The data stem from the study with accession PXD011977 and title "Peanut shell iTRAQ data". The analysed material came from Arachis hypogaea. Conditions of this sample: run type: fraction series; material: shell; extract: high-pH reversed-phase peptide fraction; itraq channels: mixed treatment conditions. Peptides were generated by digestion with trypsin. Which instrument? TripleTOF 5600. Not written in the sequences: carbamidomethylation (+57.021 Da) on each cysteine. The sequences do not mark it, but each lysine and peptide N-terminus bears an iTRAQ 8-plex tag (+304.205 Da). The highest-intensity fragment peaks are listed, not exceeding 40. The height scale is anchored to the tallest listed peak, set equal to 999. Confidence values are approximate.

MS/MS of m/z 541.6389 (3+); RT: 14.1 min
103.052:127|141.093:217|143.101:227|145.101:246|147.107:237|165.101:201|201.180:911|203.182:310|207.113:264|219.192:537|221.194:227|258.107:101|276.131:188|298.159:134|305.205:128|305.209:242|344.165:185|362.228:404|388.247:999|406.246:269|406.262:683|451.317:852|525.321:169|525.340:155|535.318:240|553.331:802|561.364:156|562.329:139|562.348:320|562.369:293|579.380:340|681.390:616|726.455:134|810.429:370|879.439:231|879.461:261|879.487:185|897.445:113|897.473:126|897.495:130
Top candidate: TFQESFQK
Est. probability: 99%
Theoretical neutral mass: 1621.8925 Da
Precursor mass error: +1.4 ppm
Cleavages seen: 7 of 7
Order taken from the database: none
Peak identities: y1 = 451.317, y2 = 579.380, y3 = 726.455, b1 = 406.262, b2 = 553.331, b3 = 681.390, b4 = 810.429, b5 = 897.473, y2-17 = 562.348, b2-18 = 535.318, b5-18 = 879.461, a2 = 525.340